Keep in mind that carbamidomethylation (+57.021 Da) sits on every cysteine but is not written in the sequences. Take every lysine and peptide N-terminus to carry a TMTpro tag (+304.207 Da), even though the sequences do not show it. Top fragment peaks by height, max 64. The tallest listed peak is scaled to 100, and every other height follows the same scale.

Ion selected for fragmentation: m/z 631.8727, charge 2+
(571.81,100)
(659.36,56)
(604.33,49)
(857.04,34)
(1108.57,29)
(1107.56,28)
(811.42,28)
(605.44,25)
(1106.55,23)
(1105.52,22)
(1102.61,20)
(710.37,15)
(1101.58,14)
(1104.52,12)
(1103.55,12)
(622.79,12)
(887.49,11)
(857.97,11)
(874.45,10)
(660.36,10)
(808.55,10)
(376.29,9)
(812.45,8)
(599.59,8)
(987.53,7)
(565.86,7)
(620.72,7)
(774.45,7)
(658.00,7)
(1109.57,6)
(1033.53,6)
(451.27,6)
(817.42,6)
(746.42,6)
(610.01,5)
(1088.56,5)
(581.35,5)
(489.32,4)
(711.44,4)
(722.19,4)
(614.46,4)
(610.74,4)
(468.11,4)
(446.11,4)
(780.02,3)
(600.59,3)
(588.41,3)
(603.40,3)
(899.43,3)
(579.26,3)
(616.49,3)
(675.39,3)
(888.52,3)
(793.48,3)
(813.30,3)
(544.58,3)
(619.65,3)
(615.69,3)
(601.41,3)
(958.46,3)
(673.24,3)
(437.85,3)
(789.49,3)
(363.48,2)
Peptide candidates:
1) ALDAAAGITR, probability 0.99
Modified residues: only the fixed ones
Theoretical neutral mass: 1261.7315 Da
Cleavages seen: 9 of 9
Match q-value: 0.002
From protein: Receptor expression-enhancing protein 6 (REEP6, Q96HR9)
Precursor neutral mass: 1261.731 Da
Residues whose order the peaks leave open: none
Peak annotations:
- y4, 446.11
- y6, 588.41
- y7, 659.36
- y8, 774.45
- y9, 887.49
- b1, 376.29
- b2, 489.32
- b3, 604.33
- b4, 675.39
- b5, 746.42
- b6, 817.42
- b7, 874.45
- b8, 987.53
- b9, 1088.56
- a6, 789.49
- precursor-H2O 2+, 622.79
- b3 iso1, 605.44
- y7 iso1, 660.36
- y9 iso1, 888.52

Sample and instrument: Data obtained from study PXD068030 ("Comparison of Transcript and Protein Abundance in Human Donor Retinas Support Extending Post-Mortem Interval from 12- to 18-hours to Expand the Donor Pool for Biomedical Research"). organism=Homo sapiens. Protease: trypsin. MS2 spectra: CID, acquired on Orbitrap Eclipse. The fragment scans are low resolution (about ±0.5 m/z).